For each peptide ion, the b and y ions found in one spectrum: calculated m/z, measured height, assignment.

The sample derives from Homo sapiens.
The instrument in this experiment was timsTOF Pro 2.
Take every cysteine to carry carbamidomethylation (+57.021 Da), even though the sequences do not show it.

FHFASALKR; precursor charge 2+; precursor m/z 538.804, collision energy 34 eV
285.135 52 b2
416.298 9 y3
432.203 73 b3
487.335 90 y4
503.240 44 b4
574.367 100 y5
645.404 59 y6
661.309 75 b6
774.393 32 b7
792.473 48 y7
902.488 71 b8

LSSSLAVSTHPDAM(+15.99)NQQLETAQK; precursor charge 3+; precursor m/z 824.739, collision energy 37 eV
375.187 69 b4
559.309 10 b6
576.299 62 y5
745.351 62 y13^2+
828.388 100 b16^2+
907.921 57 y16^2+
992.973 52 y18^2+
1093.031 63 y20^2+
1136.547 67 y21^2+

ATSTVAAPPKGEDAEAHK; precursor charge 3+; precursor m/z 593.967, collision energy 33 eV
589.794 100 y11^2+
660.831 81 y13^2+
670.315 34 y6
804.405 97 y16^2+
856.380 10 y8
984.474 51 y9
1178.580 66 y11

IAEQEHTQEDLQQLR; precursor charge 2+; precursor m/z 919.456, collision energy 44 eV
571.272 79 b5
708.331 89 b6
772.431 74 y6
809.379 92 b7
937.437 38 b8
1029.532 95 y8
1066.480 57 b9
1130.580 85 y9
1181.507 100 b10
1267.639 80 y10